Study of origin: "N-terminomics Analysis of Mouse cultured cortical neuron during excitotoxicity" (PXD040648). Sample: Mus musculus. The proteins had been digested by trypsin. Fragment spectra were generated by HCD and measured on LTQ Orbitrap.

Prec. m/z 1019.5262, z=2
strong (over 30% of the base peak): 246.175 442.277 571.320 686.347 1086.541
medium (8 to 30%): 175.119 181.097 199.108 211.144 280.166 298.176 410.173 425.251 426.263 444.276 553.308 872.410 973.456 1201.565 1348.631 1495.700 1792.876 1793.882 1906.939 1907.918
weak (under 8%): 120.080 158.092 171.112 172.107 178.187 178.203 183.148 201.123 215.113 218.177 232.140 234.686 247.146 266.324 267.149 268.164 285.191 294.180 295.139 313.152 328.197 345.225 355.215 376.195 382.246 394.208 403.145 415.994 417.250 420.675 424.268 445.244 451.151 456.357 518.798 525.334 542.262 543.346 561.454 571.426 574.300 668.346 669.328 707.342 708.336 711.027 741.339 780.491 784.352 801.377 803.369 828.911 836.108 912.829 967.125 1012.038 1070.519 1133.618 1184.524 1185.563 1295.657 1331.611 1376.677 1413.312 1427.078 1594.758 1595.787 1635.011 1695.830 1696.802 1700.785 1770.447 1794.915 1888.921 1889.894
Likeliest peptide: [Dimethyl:2H(4)]-VNPTVFFDITADDEPLGR
ID confidence: good
PTMs: a deuterated dimethyl label on the N-terminus; Formula: C92H136[2H]4N22O30; Monoisotopic mass: 2037.0357 Da; Error: +1.1 ppm; Cleavages seen: 17 of 17; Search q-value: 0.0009; Protein match: Peptidyl-prolyl cis-trans isomerase A (Ppia, P17742); Precursor neutral mass: 2037.038 Da
What each peak is: 175.119 [y1] | 232.140 [y2] | 345.225 [y3] | 442.277 [y4] | 571.320 [y5] | 686.347 [y6] | 801.377 [y7] | 872.410 [y8] | 973.456 [y9] | 1086.541 [y10] | 1201.565 [y11] | 1348.631 [y12] | 1495.700 [y13] | 1594.758 [y14] | 1695.830 [y15] | 1792.876 [y16] | 1906.939 [y17] | 246.175 [b2] | 444.276 [b4] | 543.346 [b5] | 158.092 [y1-NH3] | 215.113 [y2-NH3] | 328.197 [y3-NH3] | 424.268 [y4-H2O] | 425.251 [y4-NH3] | 553.308 [y5-H2O] | 668.346 [y6-H2O] | 669.328 [y6-NH3] | 784.352 [y7-NH3] | 1331.611 [y12-NH3] | 1888.921 [y17-H2O] | 1889.894 [y17-NH3] | 426.263 [b4-H2O] | 525.334 [b5-H2O] | 218.177 [a2] | 171.112 [int LG] | 181.097 [int PT-H2O] | 183.148 [int PL-CO] | 199.108 [int PT] | 201.123 [int TV] | 211.144 [int PL] | 247.146 [int VF] | 268.164 [int PLG] | 280.166 [int PTV-H2O] | 295.139 [int NPT-H2O] | 298.176 [int PTV] | 313.152 [int NPT] | 403.145 [int TADD] | 410.173 [int FFD] | 445.244 [int PTVF] | 707.342 [int PTVFFD] | 120.080 [imm F] | 1793.882 [y16 isotope]